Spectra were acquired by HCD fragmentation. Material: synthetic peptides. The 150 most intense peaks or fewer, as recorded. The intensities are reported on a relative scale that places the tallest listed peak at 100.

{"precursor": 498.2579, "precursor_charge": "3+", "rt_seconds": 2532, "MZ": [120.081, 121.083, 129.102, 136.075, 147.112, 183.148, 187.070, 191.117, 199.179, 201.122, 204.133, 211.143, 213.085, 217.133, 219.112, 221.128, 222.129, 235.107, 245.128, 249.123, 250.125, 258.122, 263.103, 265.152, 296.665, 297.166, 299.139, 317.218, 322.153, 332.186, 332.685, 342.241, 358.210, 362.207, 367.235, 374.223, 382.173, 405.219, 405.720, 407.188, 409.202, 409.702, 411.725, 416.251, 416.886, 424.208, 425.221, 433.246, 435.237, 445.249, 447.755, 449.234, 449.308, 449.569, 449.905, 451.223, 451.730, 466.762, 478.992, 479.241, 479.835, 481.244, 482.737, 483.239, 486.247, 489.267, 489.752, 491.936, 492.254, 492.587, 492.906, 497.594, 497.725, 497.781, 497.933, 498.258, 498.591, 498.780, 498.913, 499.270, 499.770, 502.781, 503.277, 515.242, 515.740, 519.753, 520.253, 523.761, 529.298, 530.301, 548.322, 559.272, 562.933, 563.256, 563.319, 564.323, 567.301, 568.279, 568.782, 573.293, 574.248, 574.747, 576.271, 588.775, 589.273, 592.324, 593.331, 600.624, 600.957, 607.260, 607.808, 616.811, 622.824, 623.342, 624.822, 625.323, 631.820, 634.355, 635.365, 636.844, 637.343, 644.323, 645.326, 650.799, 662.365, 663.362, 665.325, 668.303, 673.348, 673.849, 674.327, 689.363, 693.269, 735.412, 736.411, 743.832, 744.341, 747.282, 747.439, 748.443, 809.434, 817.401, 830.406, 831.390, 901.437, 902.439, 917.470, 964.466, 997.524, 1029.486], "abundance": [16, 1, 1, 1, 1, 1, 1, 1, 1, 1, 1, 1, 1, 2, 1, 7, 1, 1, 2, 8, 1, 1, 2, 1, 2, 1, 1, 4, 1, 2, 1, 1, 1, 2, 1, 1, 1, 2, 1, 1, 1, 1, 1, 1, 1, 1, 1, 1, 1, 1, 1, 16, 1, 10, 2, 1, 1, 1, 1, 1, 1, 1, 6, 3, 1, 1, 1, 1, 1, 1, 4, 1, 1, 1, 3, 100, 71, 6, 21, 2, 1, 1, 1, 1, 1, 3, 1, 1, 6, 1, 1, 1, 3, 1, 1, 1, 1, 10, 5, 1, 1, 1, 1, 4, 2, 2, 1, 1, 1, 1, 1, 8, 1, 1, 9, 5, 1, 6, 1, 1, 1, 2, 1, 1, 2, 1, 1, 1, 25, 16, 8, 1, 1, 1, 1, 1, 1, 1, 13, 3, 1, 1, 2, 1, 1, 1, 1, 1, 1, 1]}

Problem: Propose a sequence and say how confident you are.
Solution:
* FPLPHAWDPDIGK	near certain

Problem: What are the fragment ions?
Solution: [(120.081, "immonium F"), (121.083, "immonium F 13C"), (129.102, "y1-H2O"), (147.112, "y1"), (183.148, "internal PL-CO"), (204.133, "y2"), (211.143, "internal PL"), (213.085, "internal DP"), (217.133, "a2"), (245.128, "b2"), (258.122, "internal AW"), (265.152, "y5(2+)"), (296.665, "b5(2+)"), (297.166, "b5(2+) 13C"), (317.218, "y3"), (332.186, "b6(2+)"), (332.685, "b6(2+) 13C"), (358.210, "b3"), (407.188, "y7-NH3(2+)"), (416.886, "y11(3+)"), (425.221, "b7(2+)"), (449.234, "y12(3+)"), (449.569, "y12(3+) 13C"), (449.905, "y12(3+) 13C2"), (451.223, "y8(2+)"), (482.737, "b8(2+)"), (483.239, "b8(2+) 13C"), (492.254, "prec-H2O(3+)"), (492.587, "prec-NH3(3+)"), (498.258, "prec(3+)"), (498.591, "prec(3+) 13C"), (519.753, "y9(2+)"), (520.253, "y9(2+) 13C"), (529.298, "y5"), (530.301, "y5 13C"), (559.272, "y10-H2O(2+)"), (568.279, "y10(2+)"), (568.782, "y10(2+) 13C"), (588.775, "b10(2+)"), (589.273, "b10(2+) 13C"), (592.324, "b5"), (593.331, "b5 13C"), (607.260, "internal PHAWD"), (624.822, "y11(2+)"), (625.323, "y11(2+) 13C"), (644.323, "y6"), (645.326, "y6 13C"), (673.348, "y12(2+)"), (673.849, "y12(2+) 13C"), (830.406, "y7"), (901.437, "y8"), (902.439, "y8 13C"), (964.466, "b8")]